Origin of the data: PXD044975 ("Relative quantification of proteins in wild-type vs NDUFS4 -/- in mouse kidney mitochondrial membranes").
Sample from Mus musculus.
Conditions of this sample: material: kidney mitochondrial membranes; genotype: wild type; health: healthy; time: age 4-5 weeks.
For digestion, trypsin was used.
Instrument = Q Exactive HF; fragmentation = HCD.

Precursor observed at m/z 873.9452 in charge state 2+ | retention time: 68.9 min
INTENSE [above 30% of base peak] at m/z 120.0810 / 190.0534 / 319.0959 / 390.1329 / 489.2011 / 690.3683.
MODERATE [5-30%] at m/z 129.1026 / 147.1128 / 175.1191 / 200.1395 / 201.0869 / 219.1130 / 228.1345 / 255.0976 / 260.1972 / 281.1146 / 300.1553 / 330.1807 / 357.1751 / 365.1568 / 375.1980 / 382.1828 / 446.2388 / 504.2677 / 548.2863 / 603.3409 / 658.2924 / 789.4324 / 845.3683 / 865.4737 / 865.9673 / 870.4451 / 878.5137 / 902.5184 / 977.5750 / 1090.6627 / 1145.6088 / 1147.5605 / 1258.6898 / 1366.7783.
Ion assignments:
y1-H2O	129.1026
y1	147.1128
b1	190.0534
internal-LN-CO	200.1395
internal-EA	201.0869
internal-LN	228.1345
b2-CH4SO	255.0976
y2	260.1972
internal-EAV	300.1553
b2	319.0959
internal-LNE	357.1751
b3	390.1329
b4	489.2011
y4	504.2677
y5	603.3409
y6	690.3683
y7	789.4324
b7	845.3683
y8	902.5184
y10	1145.6088
y11	1258.6898
Plausible peptides:
1) (ac)-M(ox)EAVLNELVSVEDLK, 0.99
Chemical formula: C75H127N17O28S
Mass error: +0.1 ppm
Intensity explained: 69%
Backbone bonds with an ion: 12 of 14
Source protein: Mitochondrial fission 1 protein (Fis1, Q9CQ92)
Position in protein: 1-15
Order not fixed by the main ion series: N6-E7, E12-D13